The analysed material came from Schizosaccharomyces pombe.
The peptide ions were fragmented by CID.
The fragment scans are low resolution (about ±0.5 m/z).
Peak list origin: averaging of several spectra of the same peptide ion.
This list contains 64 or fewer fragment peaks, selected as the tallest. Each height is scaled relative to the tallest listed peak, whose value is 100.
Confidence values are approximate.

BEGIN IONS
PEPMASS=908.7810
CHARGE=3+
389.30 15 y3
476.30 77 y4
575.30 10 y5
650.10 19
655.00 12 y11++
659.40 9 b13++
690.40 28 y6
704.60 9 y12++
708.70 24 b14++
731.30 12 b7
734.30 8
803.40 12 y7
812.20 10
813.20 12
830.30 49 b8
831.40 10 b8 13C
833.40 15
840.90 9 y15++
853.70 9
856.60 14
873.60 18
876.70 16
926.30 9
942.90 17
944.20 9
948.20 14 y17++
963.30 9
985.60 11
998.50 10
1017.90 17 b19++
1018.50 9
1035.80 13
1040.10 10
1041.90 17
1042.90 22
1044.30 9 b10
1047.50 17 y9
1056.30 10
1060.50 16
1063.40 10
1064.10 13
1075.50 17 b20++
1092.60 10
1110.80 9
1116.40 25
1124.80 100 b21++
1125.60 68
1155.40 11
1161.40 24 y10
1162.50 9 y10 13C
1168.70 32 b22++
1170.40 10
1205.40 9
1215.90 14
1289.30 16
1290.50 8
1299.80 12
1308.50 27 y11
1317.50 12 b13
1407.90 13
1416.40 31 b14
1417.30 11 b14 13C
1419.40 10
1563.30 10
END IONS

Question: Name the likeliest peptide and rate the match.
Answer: NM[Oxidation]LGDLAVLTDSAVFNDEIDVSIEK
Conf.: 0.99